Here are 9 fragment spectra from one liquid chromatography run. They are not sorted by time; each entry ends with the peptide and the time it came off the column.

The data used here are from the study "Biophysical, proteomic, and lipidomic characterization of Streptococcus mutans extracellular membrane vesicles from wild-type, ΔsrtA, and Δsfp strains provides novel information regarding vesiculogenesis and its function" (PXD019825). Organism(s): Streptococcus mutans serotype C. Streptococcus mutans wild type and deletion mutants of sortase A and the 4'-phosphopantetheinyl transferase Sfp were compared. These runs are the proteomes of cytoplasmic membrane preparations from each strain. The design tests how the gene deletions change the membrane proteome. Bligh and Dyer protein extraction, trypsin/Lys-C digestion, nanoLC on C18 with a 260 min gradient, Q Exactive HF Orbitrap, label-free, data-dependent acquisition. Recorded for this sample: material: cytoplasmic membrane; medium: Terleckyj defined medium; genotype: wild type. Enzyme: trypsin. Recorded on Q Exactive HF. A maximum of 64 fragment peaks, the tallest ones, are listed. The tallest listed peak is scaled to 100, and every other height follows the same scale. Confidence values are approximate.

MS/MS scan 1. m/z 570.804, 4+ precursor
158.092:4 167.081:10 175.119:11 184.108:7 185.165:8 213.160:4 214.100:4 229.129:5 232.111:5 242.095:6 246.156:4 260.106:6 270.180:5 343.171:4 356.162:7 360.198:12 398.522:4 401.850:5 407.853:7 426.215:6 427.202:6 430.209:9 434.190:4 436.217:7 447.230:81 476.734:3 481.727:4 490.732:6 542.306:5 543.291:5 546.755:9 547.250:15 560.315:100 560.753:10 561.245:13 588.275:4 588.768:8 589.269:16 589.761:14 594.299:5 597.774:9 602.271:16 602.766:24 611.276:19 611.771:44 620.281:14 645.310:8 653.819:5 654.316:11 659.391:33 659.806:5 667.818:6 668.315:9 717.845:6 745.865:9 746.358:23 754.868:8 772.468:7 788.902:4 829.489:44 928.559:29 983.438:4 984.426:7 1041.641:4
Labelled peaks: 175.119 y1 +R, 246.156 y2 +A, 360.198 y3 +N, 447.230 y4 +S, 560.315 y5 +L, 772.468 y7 +LV, 829.489 y8 +G, 928.559 y9 +V, 1041.641 y10 +I, 260.106 b2 +QM, 620.281 b11^2+, 754.868 b14^2+ +IVG, 158.092 y1-17, 229.129 y2-17, 343.171 y3-17, 430.209 y4-17, 542.306 y5-18, 543.291 y5-17, 242.095 b2-18, 356.162 b3-17, 426.215 b4-18, 427.202 b4-17, 983.438 b9-18, 984.426 b9-17, 560.753 b10-18^2+, 561.245 b10-17^2+, 611.276 b11-18^2+, 611.771 b11-17^2+, 667.818 b12-18^2+, 668.315 b12-17^2+, 717.845 b13-17^2+, 745.865 b14-18^2+, 746.358 b14-17^2+, 232.111 a2, 185.165 IV-28 internal, 213.160 IV internal, 270.180 IVG internal
Proposed peptides:
1) QMIAYHEAGHTIVGLVLSNAR (99%)
Eluted at 79.2 min

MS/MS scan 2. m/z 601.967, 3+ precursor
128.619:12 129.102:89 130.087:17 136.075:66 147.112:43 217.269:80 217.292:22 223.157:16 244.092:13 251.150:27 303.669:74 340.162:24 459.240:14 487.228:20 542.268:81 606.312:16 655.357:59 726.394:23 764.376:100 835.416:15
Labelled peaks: 147.112 y1 +K, 764.376 y6, 835.416 y7 +A, 251.150 b2 +HL, 542.268 b4 +YQ, 655.357 b5 +L, 726.394 b6 +A, 129.102 y1-18, 130.087 y1-17, 223.157 a2, 244.092 NE internal, 340.162 PNQ internal, 487.228 PNQF internal, 136.075 immonium Y
Proposed peptides:
1) HLYQLANEAPNQFMK (99%)
Eluted at 61.1 min

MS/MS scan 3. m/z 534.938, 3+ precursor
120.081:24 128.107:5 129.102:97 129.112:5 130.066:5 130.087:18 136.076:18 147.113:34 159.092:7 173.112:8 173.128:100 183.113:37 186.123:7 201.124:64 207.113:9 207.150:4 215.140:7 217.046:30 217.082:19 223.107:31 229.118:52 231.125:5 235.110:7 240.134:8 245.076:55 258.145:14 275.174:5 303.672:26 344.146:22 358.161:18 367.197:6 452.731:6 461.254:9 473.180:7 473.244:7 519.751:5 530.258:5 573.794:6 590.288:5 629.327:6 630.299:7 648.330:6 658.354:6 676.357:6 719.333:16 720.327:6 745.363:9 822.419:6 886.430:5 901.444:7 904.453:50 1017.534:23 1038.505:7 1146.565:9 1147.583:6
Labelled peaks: 147.113 y1 +K, 275.174 y2 +Q, 461.254 y3 +W, 231.125 y3^2+, 590.288 y4 +E, 719.333 y5 +E, 904.453 y7 +GK, 452.731 y7^2+, 1017.534 y8 +I, 1146.565 y9 +E, 573.794 y9^2+, 745.363 y12^2+ +DEV, 229.118 b2 +LD, 358.161 b3 +E, 129.102 y1-18, 130.087 y1-17, 258.145 y2-17, 886.430 y7-18, 720.327 b12-17^2+, 201.124 a2, 344.146 DEV internal, 159.092 immonium W
Proposed peptides:
1) LDEVEIGKEEWQK (99%)
Eluted at 49.4 min

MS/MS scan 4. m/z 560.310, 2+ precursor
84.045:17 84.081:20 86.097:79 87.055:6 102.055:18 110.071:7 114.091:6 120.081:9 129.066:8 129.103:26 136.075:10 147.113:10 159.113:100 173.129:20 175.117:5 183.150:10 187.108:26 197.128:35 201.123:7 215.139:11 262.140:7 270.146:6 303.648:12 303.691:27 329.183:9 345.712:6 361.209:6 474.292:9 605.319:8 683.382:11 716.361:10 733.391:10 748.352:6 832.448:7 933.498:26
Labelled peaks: 147.113 y1 +K, 262.140 y2 +D, 361.209 y3 +V, 474.292 y4 +L, 733.391 y6 +QM, 832.448 y7 +V, 933.498 y8 +T, 187.108 b2 +SV, 129.103 y1-18, 716.361 y6-17, 270.146 b3-18, 159.113 a2, 173.129 VT-28 internal, 201.123 VT internal, 329.183 TVQ internal, 84.045 immonium Q-17, 84.081 immonium K-17, 86.097 immonium L/I
Proposed peptides:
1) SVTVQMLVDK (99%)
Eluted at 54.5 min

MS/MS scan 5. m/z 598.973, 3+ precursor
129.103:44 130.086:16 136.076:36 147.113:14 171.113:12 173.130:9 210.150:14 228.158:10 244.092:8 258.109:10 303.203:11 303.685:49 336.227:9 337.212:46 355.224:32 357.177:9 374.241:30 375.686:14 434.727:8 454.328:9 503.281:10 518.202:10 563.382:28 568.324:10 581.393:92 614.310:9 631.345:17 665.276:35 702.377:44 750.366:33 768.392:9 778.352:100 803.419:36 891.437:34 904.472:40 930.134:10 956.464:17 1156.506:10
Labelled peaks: 147.113 y1 +K, 303.203 y3 +GV, 374.241 y4 +A, 503.281 y5 +E, 631.345 y6 +Q, 702.377 y7 +A, 803.419 y8 +T, 904.472 y9 +T, 518.202 b4, 665.276 b5 +F, 778.352 b6 +L, 891.437 b7 +L, 129.103 y1-18, 130.086 y1-17, 614.310 y6-17, 258.109 QE internal, 357.177 EAGV internal
Proposed peptides:
1) DMRDFLLTTAQEAGVK (99%)
Eluted at 102.3 min

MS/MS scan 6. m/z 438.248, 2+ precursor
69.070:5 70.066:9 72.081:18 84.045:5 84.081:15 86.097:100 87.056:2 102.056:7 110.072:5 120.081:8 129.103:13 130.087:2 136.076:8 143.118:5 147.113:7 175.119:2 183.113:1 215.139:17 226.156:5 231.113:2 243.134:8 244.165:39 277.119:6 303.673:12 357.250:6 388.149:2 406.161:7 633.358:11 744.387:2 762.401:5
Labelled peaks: 147.113 y1 +K, 244.165 y2 +P, 357.250 y3 +L, 633.358 y5 +FE, 762.401 y6 +E, 243.134 b2 +IE, 129.103 y1-18, 130.087 y1-17, 226.156 y2-18, 744.387 y6-18, 215.139 a2, 277.119 EF internal, 388.149 EFE-18 internal, 406.161 EFE internal, 70.066 immonium P, 84.045 immonium E-18, 84.081 immonium K-17, 86.097 immonium L/I, 102.056 immonium E, 120.081 immonium F
Proposed peptides:
1) IEFELPK (99%)
Eluted at 62.1 min

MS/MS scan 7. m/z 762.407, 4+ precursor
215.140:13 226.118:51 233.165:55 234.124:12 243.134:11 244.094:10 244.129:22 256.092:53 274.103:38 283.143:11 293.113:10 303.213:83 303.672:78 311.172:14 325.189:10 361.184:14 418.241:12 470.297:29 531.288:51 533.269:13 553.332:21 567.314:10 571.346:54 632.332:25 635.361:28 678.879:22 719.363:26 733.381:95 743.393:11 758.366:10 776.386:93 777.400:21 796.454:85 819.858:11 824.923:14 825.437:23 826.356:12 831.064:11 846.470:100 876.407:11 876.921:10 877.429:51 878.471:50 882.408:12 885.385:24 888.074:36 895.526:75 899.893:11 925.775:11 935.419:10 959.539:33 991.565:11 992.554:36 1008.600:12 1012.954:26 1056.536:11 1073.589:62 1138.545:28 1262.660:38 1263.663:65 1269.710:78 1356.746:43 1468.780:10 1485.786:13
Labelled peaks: 303.213 y2 +KR, 418.241 y3 +D, 533.269 y4 +D, 733.381 y6 +SI, 846.470 y7 +I, 959.539 y8 +I, 1073.589 y9 +N, 1269.710 y11 +PV, 635.361 y11^2+, 1356.746 y12 +S, 678.879 y12^2+, 1485.786 y13 +E, 743.393 y13^2+, 824.923 y14^2+ +Y, 244.129 b2 +KD, 470.297 b4 +II, 571.346 b5 +T, 796.454 b7 +PQ, 895.526 b8 +V, 1008.600 b9 +L, 1468.780 y13-17, 226.118 b2-18, 553.332 b5-18, 991.565 b9-17, 215.140 IT internal, 243.134 LE internal, 244.094 EN internal, 293.113 YE internal, 311.172 PVN internal, 325.189 PQV internal, 567.314 PQVLE internal
Proposed peptides:
1) KDIITPQVLENFYESPVNIISIDDKR (99%)
Eluted at 111.6 min

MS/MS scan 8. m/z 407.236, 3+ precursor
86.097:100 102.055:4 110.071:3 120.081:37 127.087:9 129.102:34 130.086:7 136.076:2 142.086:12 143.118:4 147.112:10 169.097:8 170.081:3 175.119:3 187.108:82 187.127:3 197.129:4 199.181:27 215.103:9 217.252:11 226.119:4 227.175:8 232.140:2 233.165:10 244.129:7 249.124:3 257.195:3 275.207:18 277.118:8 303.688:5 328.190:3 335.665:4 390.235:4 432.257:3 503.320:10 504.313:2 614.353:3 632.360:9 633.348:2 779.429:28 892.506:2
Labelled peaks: 147.112 y1 +K, 275.207 y2 +K, 390.235 y3 +D, 503.320 y4 +L, 632.360 y5 +E, 779.429 y6 +F, 892.506 y7 +L, 215.103 b2 +DV, 328.190 b3 +L, 129.102 y1-18, 130.086 y1-17, 257.195 y2-18, 614.353 y5-18, 187.108 a2, 199.181 LL-28 internal, 227.175 LL internal, 244.129 DK internal, 249.124 FE-28 internal, 277.118 FE internal, 86.097 immonium L/I, 102.055 immonium E, 120.081 immonium F
Proposed peptides:
1) DVLLFELDKK (99%)
Eluted at 73.6 min

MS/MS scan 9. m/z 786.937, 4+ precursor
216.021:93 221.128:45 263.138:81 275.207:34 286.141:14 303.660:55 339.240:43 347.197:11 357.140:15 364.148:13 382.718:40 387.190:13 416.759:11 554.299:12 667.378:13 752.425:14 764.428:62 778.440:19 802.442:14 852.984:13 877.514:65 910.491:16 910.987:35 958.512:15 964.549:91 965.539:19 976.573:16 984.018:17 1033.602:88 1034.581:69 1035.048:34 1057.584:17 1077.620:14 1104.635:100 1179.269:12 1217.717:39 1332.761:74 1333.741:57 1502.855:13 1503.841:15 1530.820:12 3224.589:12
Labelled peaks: 275.207 y2 +KK, 778.440 y6, 877.514 y7 +V, 976.573 y8 +V, 1033.602 y9 +G, 1104.635 y10 +A, 1217.717 y11 +I, 1332.761 y12 +D, 1502.855 y14 +GI, 802.442 y15^2+ +T, 852.984 y16^2+ +T, 910.491 y17^2+ +D, 984.018 y18^2+ +F, 964.549 b10, 1077.620 b11 +I, 286.141 GID internal, 339.240 PLK internal, 364.148 TFD internal, 910.987 y17^2+ isotope
Proposed peptides:
1) ISPLKPAADAITFDTTGIDIAGVVNFIEKK (99%)
Eluted at 125.1 min